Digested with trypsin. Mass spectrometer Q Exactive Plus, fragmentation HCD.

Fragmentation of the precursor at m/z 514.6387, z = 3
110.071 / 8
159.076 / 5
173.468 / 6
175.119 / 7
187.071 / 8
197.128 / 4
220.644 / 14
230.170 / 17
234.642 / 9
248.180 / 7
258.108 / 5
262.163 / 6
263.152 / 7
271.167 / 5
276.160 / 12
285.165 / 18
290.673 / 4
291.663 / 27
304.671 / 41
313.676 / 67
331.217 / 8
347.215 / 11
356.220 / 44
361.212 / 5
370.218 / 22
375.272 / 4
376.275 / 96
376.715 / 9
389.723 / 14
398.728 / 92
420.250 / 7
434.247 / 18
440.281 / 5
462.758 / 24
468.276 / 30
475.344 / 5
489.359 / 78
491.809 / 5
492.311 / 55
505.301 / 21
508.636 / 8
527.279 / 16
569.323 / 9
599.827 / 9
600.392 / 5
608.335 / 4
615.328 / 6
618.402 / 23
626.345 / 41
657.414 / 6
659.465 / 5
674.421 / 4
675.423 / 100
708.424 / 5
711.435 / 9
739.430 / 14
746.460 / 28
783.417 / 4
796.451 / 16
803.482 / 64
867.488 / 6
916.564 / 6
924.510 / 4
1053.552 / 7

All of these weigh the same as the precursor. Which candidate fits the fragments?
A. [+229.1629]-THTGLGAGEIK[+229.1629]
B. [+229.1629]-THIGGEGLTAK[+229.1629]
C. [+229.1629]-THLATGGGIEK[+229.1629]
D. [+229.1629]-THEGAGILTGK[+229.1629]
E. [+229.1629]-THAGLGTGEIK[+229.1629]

Candidate A: [+229.1629]-THTGLGAGEIK[+229.1629].

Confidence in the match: confident
Fragment assignments:
110.07 → immonium H
159.08 → internal TG
187.07 → internal GE
230.17 → intact tag
234.64 → b(2)^2
258.11 → internal AGE
276.16 → b(3)-H2O^2
285.17 → b(3)^2
304.67 → b(4)-H2O^2
313.68 → b(4)^2
331.22 → b(1)
361.21 → b(5)-H2O^2
370.22 → b(5)^2
376.28 → y(1)
389.72 → b(6)-H2O^2
398.73 → b(6)^2
434.25 → b(7)^2
440.28 → a(2)
462.76 → b(8)^2
468.28 → b(2)
489.36 → y(2)
508.64 → prec-H2O^3
527.28 → b(9)^2
569.32 → b(3)
600.39 → y(3)-H2O
608.34 → b(4)-H2O
618.40 → y(3)
626.35 → b(4)
657.41 → y(4)-H2O
675.42 → y(4)
711.44 → a(5)
739.43 → b(5)
746.46 → y(5)
796.45 → b(6)
803.48 → y(6)
867.49 → b(7)
916.56 → y(7)
924.51 → b(8)
1053.55 → b(9)